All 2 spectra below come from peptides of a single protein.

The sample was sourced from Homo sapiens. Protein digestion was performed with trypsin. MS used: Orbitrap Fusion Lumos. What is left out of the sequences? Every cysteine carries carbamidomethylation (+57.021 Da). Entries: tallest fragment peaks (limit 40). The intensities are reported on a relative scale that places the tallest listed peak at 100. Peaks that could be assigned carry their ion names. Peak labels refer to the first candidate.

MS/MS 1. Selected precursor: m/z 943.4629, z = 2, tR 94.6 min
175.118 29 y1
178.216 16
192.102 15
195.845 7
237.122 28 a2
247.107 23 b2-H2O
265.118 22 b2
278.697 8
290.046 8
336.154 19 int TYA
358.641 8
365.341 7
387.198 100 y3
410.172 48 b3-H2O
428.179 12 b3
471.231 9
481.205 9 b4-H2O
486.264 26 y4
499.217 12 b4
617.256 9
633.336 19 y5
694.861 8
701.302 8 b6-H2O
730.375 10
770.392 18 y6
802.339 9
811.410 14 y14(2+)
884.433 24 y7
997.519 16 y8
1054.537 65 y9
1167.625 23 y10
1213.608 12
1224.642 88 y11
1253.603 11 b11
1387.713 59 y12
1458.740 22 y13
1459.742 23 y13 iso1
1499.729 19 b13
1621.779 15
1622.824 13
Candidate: YTYAYGLGLNHFVPDR (0.99)

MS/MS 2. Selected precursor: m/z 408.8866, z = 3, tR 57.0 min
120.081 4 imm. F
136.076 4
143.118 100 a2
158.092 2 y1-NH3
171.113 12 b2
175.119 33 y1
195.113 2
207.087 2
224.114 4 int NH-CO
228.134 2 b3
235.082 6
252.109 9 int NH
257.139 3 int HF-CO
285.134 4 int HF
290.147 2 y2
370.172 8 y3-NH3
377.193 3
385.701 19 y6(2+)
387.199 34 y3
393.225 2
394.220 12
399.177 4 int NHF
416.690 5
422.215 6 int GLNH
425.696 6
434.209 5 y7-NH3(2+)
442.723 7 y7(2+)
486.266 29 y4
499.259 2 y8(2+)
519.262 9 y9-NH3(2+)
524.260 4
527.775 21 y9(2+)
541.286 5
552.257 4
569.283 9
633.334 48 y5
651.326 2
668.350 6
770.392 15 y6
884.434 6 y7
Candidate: GLGLNHFVPDR (0.99)

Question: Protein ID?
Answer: Retinoid isomerohydrolase (RPE65, Q16518).

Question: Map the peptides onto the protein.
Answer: YTYAYGLGLNHFVPDR (431-446), GLGLNHFVPDR (436-446).

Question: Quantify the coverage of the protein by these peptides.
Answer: 16 of 533 residues covered (3%).